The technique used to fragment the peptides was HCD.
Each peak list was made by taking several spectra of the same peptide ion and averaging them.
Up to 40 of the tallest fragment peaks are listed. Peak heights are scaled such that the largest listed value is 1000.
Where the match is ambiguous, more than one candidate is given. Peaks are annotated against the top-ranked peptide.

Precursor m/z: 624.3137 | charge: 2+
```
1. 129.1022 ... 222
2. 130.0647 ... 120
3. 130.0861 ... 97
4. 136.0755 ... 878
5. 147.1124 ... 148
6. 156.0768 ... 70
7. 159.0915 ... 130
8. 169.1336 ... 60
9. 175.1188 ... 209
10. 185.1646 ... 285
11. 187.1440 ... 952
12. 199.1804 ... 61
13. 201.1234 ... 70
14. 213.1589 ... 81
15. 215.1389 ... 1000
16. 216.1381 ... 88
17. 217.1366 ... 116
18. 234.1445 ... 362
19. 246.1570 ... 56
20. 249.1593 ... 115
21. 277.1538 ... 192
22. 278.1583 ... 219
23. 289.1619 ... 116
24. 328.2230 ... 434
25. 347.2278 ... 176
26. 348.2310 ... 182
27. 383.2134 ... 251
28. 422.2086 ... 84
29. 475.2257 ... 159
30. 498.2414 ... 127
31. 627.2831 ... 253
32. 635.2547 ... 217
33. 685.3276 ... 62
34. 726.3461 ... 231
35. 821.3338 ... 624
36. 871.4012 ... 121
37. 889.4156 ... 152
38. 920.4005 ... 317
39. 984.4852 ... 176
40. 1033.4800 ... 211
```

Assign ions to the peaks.
175.1188 y1+ +R | 289.1619 y2+ +N | 475.2257 y4+ +GE | 635.2547 y5+ +C(cam) | 821.3338 y6+ +W | 920.4005 y7+ +V | 1033.4800 y8+ +L | 215.1389 b2+ +TL | 328.2230 b3+ +L | 187.1440 a2+ | 185.1646 internal LV-CO | 213.1589 internal LV | 159.0915 imm(W) | 216.1381 b2+ M+1

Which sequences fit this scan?
TLLVWC(cam)GENR - 0.99

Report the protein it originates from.
HTH-type transcriptional regulator MlrA (mlrA, P33358), residues 211 to 220.

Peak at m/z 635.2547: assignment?
At m/z 635.2547 the ion is y5+, which denotes the last 5 residues (CGENR), charge 1+.